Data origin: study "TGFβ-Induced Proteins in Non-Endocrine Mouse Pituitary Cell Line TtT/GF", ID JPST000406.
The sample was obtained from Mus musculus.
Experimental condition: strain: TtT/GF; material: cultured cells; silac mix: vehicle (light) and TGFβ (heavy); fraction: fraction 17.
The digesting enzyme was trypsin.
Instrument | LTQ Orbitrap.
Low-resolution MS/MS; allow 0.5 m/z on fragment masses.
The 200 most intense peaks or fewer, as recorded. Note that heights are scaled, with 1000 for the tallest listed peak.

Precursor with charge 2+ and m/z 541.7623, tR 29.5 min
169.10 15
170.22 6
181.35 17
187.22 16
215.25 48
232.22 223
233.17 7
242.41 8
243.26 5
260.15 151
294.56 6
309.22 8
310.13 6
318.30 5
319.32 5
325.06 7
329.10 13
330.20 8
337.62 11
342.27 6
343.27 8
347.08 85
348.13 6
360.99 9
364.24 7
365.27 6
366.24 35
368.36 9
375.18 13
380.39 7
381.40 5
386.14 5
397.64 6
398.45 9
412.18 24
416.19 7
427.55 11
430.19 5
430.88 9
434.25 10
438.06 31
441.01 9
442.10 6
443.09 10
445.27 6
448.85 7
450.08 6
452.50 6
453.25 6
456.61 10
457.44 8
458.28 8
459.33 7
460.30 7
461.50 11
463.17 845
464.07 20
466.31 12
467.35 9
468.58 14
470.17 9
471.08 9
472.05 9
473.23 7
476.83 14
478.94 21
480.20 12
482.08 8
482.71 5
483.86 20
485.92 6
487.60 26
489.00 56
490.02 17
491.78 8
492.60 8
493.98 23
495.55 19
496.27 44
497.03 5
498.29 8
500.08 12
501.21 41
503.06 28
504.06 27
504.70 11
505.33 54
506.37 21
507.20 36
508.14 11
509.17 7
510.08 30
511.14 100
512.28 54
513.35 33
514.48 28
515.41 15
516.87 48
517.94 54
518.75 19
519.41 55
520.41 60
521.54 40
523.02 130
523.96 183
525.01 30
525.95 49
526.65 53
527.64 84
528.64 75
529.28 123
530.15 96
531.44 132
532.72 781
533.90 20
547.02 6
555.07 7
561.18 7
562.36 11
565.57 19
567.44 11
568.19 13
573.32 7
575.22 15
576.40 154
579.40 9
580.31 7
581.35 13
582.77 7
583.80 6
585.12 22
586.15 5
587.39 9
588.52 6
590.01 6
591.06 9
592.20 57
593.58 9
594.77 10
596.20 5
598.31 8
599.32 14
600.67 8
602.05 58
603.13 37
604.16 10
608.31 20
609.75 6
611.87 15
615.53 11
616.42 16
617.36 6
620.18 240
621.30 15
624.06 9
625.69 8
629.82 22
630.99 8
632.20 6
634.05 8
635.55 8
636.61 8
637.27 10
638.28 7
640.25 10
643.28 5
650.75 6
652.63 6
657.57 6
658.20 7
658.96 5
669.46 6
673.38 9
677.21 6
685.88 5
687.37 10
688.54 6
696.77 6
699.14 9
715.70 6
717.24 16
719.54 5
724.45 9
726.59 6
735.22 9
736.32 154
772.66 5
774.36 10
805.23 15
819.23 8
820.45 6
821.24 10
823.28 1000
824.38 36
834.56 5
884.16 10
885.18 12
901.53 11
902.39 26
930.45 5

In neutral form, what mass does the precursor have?
The neutral mass is 1081.510 Da, from (m/z − 1.00728) × 2.

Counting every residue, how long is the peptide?
Residues: 9.

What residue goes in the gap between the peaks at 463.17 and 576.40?
A residue mass of 113.08, that of leucine or isoleucine (L/I), matches the observed gap of 113.23.

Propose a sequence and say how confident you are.
C(cam)VSC(cam)LPGQR(+6) (confidence 99%)

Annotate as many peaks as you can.
- 232.22: y_4²⁺
- 260.15: b_2
- 347.08: b_3
- 366.24: y_3
- 412.18: y_7²⁺
- 463.17: y_4
- 464.07: y_4 isotope
- 489.00: b_4-H2O
- 490.02: b_4-H2O isotope
- 507.20: b_4
- 508.14: b_4 isotope
- 532.72: p-H2O²⁺
- 576.40: y_5
- 592.20: a_5
- 620.18: b_5
- 621.30: b_5 isotope
- 736.32: y_6
- 823.28: y_7
- 824.38: y_7 isotope
- 902.39: b_8